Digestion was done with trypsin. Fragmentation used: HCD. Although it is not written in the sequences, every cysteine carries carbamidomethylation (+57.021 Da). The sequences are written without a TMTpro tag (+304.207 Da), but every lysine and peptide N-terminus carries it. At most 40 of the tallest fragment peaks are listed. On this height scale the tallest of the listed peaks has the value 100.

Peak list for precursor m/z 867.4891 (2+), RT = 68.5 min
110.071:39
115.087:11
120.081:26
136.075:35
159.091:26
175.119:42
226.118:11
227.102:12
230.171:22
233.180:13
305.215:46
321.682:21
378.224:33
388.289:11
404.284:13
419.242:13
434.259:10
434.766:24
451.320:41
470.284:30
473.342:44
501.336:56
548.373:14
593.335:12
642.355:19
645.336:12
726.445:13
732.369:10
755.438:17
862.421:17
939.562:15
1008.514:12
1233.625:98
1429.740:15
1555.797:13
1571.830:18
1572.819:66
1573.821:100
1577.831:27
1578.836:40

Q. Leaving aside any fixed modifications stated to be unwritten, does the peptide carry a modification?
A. No.

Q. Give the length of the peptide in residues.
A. 12 residues in total.

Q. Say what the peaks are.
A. 175.119 is y1 +R, 419.242 is y3 +LM, 645.336 is y5 +PE, 732.369 is y6 +S, 1008.514 is y8 +LY, 1233.625 is y10 +PQ, 501.336 is b2 +PV, 726.445 is b4 +PQ, 473.342 is a2, 136.075 is imm(Y), 305.215 is cleaved tag

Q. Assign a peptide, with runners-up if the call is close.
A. {"PVPQLYSPELMR": "90%"}

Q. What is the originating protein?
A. Unconventional myosin-XIX (MYO19, Q96H55), residues 80 to 91.